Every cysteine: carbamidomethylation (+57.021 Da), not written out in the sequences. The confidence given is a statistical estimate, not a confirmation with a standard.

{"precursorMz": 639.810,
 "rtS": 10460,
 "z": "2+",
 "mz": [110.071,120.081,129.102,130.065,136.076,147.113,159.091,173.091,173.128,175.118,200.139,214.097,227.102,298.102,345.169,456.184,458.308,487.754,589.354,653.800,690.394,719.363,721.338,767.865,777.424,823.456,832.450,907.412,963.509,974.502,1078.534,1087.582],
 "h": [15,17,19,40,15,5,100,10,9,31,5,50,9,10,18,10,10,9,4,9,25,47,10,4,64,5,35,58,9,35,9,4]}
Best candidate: EADWSTMGLLR
Confidence: 0.99
Other contenders: none close
PTMs: none
Calculated monoisotopic mass: 1277.6074 Da
Intensity explained: 39%
Backbone bonds with an ion: 7 of 10
Protein's organism: Pseudomonas putida
Precursor neutral mass: 1277.605 Da
Residues whose order the peaks leave open: E1-A2, G8-L10
Identified fragments:
immonium W	159.09
a2	173.09
y1	175.12
b3-H2O	298.10
y4	458.31
y5	589.35
y6	690.39
y7	777.42
y8	963.51
y9	1078.53

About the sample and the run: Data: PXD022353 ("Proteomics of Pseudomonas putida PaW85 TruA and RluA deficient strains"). Organism: Pseudomonas putida KT2440. The sample: strain: PaW85 (KT2440 isogenic); material: whole cells; genotype: rluA deletion; medium: M9 glucose + casamino acids; time: mid-log phase. enzyme=trypsin. Tandem mass spectra were obtained on LTQ Orbitrap XL.